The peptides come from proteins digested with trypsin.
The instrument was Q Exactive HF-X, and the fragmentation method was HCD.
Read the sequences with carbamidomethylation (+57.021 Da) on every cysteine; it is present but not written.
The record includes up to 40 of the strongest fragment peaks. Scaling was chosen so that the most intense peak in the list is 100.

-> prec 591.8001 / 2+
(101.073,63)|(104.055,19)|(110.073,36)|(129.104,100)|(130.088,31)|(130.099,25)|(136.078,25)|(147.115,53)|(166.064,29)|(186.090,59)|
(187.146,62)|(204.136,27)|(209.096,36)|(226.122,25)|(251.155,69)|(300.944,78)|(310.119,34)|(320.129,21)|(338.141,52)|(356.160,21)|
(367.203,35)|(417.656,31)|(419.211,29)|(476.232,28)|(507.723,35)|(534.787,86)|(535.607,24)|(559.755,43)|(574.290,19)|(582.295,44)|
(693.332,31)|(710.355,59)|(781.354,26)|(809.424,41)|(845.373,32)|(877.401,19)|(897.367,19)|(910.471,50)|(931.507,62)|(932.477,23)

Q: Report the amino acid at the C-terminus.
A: Residue: lysine (K).

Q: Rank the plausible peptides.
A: GSQTVQSQYGK
Probability correct: 0.99

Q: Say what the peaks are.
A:
147.115	y1
204.136	y2
367.203	y3
582.295	y5
710.355	y6
809.424	y7
910.471	y8
129.104	y1-18
130.088	y1-17
693.332	y6-17
356.160	b4-18
101.073	immonium Q
136.078	immonium Y

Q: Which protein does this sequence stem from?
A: Polyprenyl synthetase family protein (RAK27_00710, A0AAW9JWU0, Carnobacterium maltaromaticum), residues 101 to 111.

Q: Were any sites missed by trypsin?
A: None.

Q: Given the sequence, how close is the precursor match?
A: The theoretical m/z is 591.7911, which gives an error of +15.2 ppm.